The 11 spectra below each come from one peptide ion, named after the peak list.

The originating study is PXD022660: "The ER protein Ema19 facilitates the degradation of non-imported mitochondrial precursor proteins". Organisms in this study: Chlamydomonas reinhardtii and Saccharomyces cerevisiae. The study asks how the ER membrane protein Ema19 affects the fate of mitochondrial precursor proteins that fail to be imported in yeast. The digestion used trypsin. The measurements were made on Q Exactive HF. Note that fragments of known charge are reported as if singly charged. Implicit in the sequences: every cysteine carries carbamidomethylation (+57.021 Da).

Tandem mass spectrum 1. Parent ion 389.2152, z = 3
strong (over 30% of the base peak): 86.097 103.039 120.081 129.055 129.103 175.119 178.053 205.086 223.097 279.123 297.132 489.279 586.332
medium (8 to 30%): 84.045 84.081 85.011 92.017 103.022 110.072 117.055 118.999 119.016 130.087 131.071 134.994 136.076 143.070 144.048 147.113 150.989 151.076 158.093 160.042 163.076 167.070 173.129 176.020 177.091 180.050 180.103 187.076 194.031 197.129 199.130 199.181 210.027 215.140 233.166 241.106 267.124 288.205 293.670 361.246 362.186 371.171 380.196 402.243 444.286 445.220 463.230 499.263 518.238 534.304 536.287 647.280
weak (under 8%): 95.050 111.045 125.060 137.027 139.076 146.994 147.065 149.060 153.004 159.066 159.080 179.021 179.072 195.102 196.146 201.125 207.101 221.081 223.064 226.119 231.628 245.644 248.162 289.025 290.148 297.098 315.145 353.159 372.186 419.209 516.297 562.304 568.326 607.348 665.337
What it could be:
1) ELHTVPSNLR (secure, 99%)
Modified residues: none
Precursor error: -1.2 ppm
Protein's organism: Saccharomyces cerevisiae
Residues the ladder does not order: E1-H3, T4-V5
Ions assigned: 175.119 = y(1), 288.205 = y(2), 402.243 = y(3), 489.279 = y(4), 586.332 = y(5), 293.670 = y(5)^2+, 380.196 = b(3), 158.093 = y(1)-NH3, 568.326 = y(5)-H2O, 362.186 = b(3)-H2O, 463.230 = b(4)-H2O, 562.304 = b(5)-H2O, 215.140 = a(2), 84.045 = imm E-H2O, 86.097 = imm L/I, 110.072 = imm H

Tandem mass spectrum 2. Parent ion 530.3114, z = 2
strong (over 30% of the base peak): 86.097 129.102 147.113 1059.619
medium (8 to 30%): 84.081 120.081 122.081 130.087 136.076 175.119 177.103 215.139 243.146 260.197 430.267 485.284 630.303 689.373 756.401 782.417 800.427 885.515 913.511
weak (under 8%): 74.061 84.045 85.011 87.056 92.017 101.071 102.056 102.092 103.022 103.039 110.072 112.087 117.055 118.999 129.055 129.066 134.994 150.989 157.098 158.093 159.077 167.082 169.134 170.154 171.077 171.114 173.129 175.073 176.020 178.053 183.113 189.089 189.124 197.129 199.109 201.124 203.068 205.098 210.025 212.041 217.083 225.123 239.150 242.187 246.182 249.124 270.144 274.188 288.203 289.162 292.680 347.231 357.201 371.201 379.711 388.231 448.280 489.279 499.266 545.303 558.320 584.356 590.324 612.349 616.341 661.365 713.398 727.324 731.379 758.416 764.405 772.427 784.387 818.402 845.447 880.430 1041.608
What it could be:
1) VRDQITSLK (secure, 99%)
Modified residues: none
Precursor error: -0.2 ppm
Protein's organism: Saccharomyces cerevisiae
Residues the ladder does not order: V1-D3
Ions assigned: 147.113 = y(1), 260.197 = y(2), 347.231 = y(3), 448.280 = y(4), 371.201 = b(3), 499.266 = b(4), 612.349 = b(5), 713.398 = b(6), 357.201 = b(6)^2+, 800.427 = b(7), 913.511 = b(8), 129.102 = y(1)-H2O, 130.087 = y(1)-NH3, 242.187 = y(2)-H2O, 430.267 = y(4)-H2O, 239.150 = b(2)-NH3, 782.417 = b(7)-H2O, 584.356 = a(5), 885.515 = a(8), 1059.619 = precursor, 74.061 = imm T, 84.045 = imm Q-NH3, 84.081 = imm K-NH3, 86.097 = imm L/I, 101.071 = imm Q, 112.087 = imm R-NH3

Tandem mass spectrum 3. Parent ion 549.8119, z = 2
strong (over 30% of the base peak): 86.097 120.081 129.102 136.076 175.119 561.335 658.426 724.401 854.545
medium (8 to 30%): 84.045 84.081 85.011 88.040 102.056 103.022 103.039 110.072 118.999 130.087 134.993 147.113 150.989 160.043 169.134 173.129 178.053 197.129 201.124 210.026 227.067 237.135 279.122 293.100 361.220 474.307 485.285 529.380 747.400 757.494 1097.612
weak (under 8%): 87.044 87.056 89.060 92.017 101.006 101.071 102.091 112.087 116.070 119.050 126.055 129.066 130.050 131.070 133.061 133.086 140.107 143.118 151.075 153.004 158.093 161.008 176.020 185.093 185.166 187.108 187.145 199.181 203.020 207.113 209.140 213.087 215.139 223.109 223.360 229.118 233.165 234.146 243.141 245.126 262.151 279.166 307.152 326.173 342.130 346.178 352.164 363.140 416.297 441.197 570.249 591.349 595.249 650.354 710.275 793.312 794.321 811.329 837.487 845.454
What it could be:
1) [Acetyl]-SDPVELLKR (secure, 99%)
Modified residues: acetylation on the N-terminus
Precursor error: +1.1 ppm
Protein's organism: Saccharomyces cerevisiae
Residues the ladder does not order: L7-K8
Ions assigned: 175.119 = y(1), 416.297 = y(3), 529.380 = y(4), 658.426 = y(5), 757.494 = y(6), 854.545 = y(7), 485.285 = y(8)^2+, 130.050 = b(1), 342.130 = b(3), 441.197 = b(4), 158.093 = y(1)-NH3, 227.067 = b(2)-H2O, 102.056 = a(1), 326.173 = int(PVE), 84.045 = imm E-H2O, 84.081 = imm K-NH3, 86.097 = imm L/I, 88.040 = imm D, 112.087 = imm R-NH3

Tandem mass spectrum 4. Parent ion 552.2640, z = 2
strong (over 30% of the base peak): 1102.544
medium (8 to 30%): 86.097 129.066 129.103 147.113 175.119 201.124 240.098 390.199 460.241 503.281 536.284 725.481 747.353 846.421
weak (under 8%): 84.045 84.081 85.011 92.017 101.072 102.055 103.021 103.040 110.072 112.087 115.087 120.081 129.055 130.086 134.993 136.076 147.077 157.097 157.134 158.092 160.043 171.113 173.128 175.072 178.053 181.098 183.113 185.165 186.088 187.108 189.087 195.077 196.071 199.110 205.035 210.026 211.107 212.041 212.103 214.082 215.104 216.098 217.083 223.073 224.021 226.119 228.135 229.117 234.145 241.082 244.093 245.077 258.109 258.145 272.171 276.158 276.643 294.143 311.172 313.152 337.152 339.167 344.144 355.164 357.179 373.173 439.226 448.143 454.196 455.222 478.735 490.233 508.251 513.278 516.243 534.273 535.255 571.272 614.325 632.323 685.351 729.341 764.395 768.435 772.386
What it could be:
1) EQVDEINEK (secure, 99%)
Modified residues: none
Precursor error: -0.7 ppm
Protein's organism: Saccharomyces cerevisiae
Residues the ladder does not order: E1-Q2
Ions assigned: 147.113 = y(1), 276.158 = y(2), 390.199 = y(3), 503.281 = y(4), 632.323 = y(5), 747.353 = y(6), 846.421 = y(7), 258.109 = b(2), 357.179 = b(3), 129.103 = y(1)-H2O, 130.086 = y(1)-NH3, 258.145 = y(2)-H2O, 373.173 = y(3)-NH3, 729.341 = y(6)-H2O, 478.735 = y(8)-H2O^2+, 240.098 = b(2)-H2O, 241.082 = b(2)-NH3, 339.167 = b(3)-H2O, 454.196 = b(4)-H2O, 102.055 = a(1), 344.144 = int(VDE), 84.045 = imm E-H2O, 84.081 = imm K-NH3, 86.097 = imm L/I, 101.072 = imm Q

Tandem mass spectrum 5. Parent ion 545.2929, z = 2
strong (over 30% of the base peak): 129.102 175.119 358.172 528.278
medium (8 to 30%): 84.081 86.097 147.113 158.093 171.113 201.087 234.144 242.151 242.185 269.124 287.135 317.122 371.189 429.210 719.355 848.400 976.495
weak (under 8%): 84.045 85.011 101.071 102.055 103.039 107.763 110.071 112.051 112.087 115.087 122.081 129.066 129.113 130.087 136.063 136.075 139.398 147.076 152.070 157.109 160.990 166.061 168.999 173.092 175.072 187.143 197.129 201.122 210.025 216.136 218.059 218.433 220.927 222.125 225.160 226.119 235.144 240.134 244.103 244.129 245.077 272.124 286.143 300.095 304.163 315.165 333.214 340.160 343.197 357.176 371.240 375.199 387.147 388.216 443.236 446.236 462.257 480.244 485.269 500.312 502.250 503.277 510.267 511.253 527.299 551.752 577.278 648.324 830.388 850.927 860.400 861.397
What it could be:
1) LKEAADEVSK (secure, 99%)
Modified residues: none
Precursor error: -0.1 ppm
Protein's organism: Saccharomyces cerevisiae
Residues the ladder does not order: none
Ions assigned: 147.113 = y(1), 234.144 = y(2), 333.214 = y(3), 462.257 = y(4), 577.278 = y(5), 648.324 = y(6), 719.355 = y(7), 848.400 = y(8), 976.495 = y(9), 242.185 = b(2), 129.102 = y(1)-H2O, 130.087 = y(1)-NH3, 216.136 = y(2)-H2O, 830.388 = y(8)-H2O, 480.244 = y(9)-NH3^2+, 225.160 = b(2)-NH3, 84.045 = imm E-H2O, 84.081 = imm K-NH3, 86.097 = imm L/I, 102.055 = imm E

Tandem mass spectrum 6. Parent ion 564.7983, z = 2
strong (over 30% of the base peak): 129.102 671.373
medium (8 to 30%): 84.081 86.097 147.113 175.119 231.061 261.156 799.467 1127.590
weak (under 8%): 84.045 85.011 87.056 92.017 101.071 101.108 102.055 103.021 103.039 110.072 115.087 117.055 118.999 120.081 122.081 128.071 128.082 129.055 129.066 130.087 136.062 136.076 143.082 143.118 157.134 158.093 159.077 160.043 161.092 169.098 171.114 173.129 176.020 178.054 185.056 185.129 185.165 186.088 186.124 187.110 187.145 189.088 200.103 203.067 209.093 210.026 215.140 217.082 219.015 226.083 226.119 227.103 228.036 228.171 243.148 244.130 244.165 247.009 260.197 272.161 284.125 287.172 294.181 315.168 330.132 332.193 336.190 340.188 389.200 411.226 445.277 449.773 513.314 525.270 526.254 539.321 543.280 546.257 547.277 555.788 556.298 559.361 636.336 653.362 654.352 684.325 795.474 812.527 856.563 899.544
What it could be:
1) DDVKPELANK (secure, 99%)
Modified residues: none
Precursor error: -0.2 ppm
Protein's organism: Saccharomyces cerevisiae
Residues the ladder does not order: P5-E6
Ions assigned: 147.113 = y(1), 261.156 = y(2), 332.193 = y(3), 445.277 = y(4), 671.373 = y(6), 336.190 = y(6)^2+, 799.467 = y(7), 449.773 = y(8)^2+, 231.061 = b(2), 330.132 = b(3), 684.325 = b(6), 129.102 = y(1)-H2O, 130.087 = y(1)-NH3, 244.130 = y(2)-NH3, 315.168 = y(3)-NH3, 653.362 = y(6)-H2O, 654.352 = y(6)-NH3, 203.067 = a(2), 555.788 = precursor-H2O^2+, 340.188 = int(PEL), 411.226 = int(PELA), 525.270 = int(PELAN), 84.045 = imm E-H2O, 84.081 = imm K-NH3, 86.097 = imm L/I, 87.056 = imm N, 101.108 = imm K, 102.055 = imm E

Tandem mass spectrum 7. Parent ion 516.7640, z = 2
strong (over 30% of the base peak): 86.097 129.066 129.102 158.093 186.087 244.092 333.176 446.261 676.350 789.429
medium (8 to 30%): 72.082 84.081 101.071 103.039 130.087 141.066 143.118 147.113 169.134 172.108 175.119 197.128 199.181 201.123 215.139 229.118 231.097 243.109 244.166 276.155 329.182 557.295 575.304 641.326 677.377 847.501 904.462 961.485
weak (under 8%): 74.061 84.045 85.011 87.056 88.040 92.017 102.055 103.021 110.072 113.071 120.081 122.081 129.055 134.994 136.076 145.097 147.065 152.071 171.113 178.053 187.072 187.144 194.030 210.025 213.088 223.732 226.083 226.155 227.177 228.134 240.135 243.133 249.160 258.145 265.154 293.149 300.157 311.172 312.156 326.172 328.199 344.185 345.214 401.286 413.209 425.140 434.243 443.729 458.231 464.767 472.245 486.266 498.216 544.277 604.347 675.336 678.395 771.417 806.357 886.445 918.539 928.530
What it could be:
1) AGDLTEIGEK (secure, 99%)
Modified residues: none
Precursor error: -0.1 ppm
Residues the ladder does not order: none
Ions assigned: 147.113 = y(1), 276.155 = y(2), 333.176 = y(3), 446.261 = y(4), 575.304 = y(5), 676.350 = y(6), 789.429 = y(7), 904.462 = y(8), 961.485 = y(9), 129.066 = b(2), 244.092 = b(3), 129.102 = y(1)-H2O, 130.087 = y(1)-NH3, 258.145 = y(2)-H2O, 557.295 = y(5)-H2O, 771.417 = y(7)-H2O, 886.445 = y(8)-H2O, 443.729 = y(8)-H2O^2+, 472.245 = y(9)-H2O^2+, 226.083 = b(3)-H2O, 101.071 = a(2), 143.118 = int(IG-CO), 171.113 = int(IG), 187.072 = int(GE), 187.144 = int(LT-CO), 197.128 = int(LT-H2O), 201.123 = int(DL-CO), 213.088 = int(TE-H2O), 215.139 = int(LT), 229.118 = int(DL), 231.097 = int(TE), 243.133 = int(EI), 300.157 = int(EIG), 74.061 = imm T, 84.045 = imm E-H2O, 84.081 = imm K-NH3, 86.097 = imm L/I, 88.040 = imm D, 102.055 = imm E

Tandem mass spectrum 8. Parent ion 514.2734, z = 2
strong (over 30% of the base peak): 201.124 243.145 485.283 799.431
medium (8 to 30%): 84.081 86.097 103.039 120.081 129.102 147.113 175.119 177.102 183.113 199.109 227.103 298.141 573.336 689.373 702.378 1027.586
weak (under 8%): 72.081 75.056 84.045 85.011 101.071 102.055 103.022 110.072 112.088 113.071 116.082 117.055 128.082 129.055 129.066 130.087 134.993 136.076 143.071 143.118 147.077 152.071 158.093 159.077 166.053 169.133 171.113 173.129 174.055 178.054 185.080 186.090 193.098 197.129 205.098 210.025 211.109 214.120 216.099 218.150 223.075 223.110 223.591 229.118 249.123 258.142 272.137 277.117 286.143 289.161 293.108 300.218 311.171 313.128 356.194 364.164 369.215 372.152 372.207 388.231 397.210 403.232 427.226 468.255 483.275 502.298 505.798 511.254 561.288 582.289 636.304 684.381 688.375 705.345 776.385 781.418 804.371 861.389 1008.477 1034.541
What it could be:
1) EVPEAVNAAK (secure, 99%)
Modified residues: none
Precursor error: -2.3 ppm
Protein's organism: Saccharomyces cerevisiae
Residues the ladder does not order: E1-V2, N7-A8
Ions assigned: 147.113 = y(1), 218.150 = y(2), 403.232 = y(4), 502.298 = y(5), 573.336 = y(6), 702.378 = y(7), 799.431 = y(8), 229.118 = b(2), 129.102 = y(1)-H2O, 130.087 = y(1)-NH3, 781.418 = y(8)-H2O, 211.109 = b(2)-H2O, 102.055 = a(1), 201.124 = a(2), 298.141 = int(PEA), 356.194 = int(AVNA), 397.210 = int(VPEA), 511.254 = int(PEAVN), 582.289 = int(PEAVNA), 72.081 = imm V, 84.045 = imm E-H2O, 84.081 = imm K-NH3

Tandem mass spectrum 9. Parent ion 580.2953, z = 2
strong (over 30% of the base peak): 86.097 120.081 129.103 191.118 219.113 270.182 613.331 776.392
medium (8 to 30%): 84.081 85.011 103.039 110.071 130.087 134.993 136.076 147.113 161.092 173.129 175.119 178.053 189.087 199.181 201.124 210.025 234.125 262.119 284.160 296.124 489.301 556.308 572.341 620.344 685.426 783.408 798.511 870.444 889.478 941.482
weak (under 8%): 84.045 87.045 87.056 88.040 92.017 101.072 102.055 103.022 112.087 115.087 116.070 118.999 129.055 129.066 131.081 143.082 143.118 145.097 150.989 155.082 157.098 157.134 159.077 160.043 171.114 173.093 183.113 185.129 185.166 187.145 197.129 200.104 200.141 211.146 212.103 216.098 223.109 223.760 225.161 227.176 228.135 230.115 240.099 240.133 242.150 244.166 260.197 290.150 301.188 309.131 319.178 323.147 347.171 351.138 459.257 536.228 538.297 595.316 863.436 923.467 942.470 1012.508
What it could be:
1) FAASYMTQIK (secure, 99%)
Modified residues: none
Precursor error: +1.5 ppm
Protein's organism: Saccharomyces cerevisiae
Residues the ladder does not order: T7-Q8
Ions assigned: 147.113 = y(1), 260.197 = y(2), 489.301 = y(4), 620.344 = y(5), 783.408 = y(6), 870.444 = y(7), 941.482 = y(8), 1012.508 = y(9), 219.113 = b(2), 290.150 = b(3), 129.103 = y(1)-H2O, 130.087 = y(1)-NH3, 923.467 = y(8)-H2O, 191.118 = a(2), 212.103 = int(AAS-H2O), 230.115 = int(AAS), 84.045 = imm Q-NH3, 84.081 = imm K-NH3, 86.097 = imm L/I, 101.072 = imm Q, 120.081 = imm F, 136.076 = imm Y

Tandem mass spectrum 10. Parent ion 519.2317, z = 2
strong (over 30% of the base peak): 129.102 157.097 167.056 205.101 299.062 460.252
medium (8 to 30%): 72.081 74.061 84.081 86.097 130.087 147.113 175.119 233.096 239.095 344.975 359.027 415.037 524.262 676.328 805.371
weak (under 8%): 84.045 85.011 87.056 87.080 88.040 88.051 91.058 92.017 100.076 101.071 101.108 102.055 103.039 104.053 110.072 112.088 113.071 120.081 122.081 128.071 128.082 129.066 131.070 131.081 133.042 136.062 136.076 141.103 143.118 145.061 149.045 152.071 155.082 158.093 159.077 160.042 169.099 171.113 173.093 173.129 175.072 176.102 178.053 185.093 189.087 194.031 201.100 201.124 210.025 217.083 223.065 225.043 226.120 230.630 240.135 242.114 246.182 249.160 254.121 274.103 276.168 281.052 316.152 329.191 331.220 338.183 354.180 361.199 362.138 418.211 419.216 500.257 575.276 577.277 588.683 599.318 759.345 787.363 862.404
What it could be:
1) TMETDPSTR (secure, 99%)
Modified residues: none
Precursor error: -0.7 ppm
Protein's organism: Saccharomyces cerevisiae
Residues the ladder does not order: T1-M2, P6-S7
Ions assigned: 175.119 = y(1), 276.168 = y(2), 460.252 = y(4), 230.630 = y(4)^2+, 575.276 = y(5), 676.328 = y(6), 805.371 = y(7), 233.096 = b(2), 362.138 = b(3), 158.093 = y(1)-NH3, 787.363 = y(7)-H2O, 74.061 = a(1), 205.101 = a(2), 84.045 = imm E-H2O, 88.040 = imm D, 102.055 = imm E, 104.053 = imm M, 112.088 = imm R-NH3

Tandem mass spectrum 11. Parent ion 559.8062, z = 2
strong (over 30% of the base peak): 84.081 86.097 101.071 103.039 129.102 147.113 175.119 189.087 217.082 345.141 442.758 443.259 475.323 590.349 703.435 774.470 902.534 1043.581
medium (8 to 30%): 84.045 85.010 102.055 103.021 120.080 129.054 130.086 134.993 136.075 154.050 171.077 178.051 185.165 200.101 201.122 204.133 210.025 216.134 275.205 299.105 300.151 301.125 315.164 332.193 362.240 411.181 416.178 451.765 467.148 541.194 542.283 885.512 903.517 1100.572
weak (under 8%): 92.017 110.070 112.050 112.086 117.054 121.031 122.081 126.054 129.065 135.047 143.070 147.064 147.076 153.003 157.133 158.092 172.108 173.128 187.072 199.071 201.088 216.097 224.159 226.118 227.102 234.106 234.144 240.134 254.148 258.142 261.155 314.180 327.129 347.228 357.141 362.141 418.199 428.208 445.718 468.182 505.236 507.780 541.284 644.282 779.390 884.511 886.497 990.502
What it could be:
1) SEQALDISKK (secure, 99%)
Modified residues: none
Precursor error: -0.0 ppm
Protein's organism: Saccharomyces cerevisiae
Residues the ladder does not order: S1-E2
Ions assigned: 147.113 = y(1), 275.205 = y(2), 362.240 = y(3), 475.323 = y(4), 590.349 = y(5), 703.435 = y(6), 774.470 = y(7), 902.534 = y(8), 451.765 = y(8)^2+, 217.082 = b(2), 345.141 = b(3), 416.178 = b(4), 644.282 = b(6), 129.102 = y(1)-H2O, 130.086 = y(1)-NH3, 884.511 = y(8)-H2O, 885.512 = y(8)-NH3, 442.758 = y(8)-H2O^2+, 443.259 = y(8)-NH3^2+, 507.780 = y(9)-NH3^2+, 199.071 = b(2)-H2O, 327.129 = b(3)-H2O, 189.087 = a(2), 172.108 = int(QA-CO), 173.128 = int(IS-CO), 200.101 = int(QA), 201.122 = int(IS), 216.134 = int(SK), 84.045 = imm E-H2O, 84.081 = imm K-NH3, 86.097 = imm L/I, 101.071 = imm Q, 102.055 = imm E